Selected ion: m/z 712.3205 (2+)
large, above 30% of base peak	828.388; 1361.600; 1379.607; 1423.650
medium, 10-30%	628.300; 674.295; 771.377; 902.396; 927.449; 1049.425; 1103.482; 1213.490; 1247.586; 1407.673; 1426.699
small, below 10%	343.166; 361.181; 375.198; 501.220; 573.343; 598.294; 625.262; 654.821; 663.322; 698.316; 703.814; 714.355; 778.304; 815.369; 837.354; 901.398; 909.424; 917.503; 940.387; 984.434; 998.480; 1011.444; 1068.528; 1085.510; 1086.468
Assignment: IYYGTEAQIGER and an aluminium ion in place of three protons (+23.958 Da), position not fixed by the fragments (possible)
Observed mass: 1422.626 Da
Peak annotations:
361.181: y3 +GER
984.434: y9
598.294: b5
343.166: y3-H2O
1103.482: b10-NH3
703.814: p-NH3^2
1423.650: p

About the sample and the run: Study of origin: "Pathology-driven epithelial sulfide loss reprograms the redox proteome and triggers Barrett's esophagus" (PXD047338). Origin (species): Homo sapiens. The study examines protein persulfidation and total proteome changes in esophageal epithelium across healthy squamous, reflux-exposed (GERD) and metaplastic (Barrett's esophagus) tissue from patients. Experimental models altering hydrogen sulfide levels are also used. Conditions of this sample: material: esophageal biopsy. Digest: trypsin. Tandem mass spectra were obtained on timsTOF Pro 2.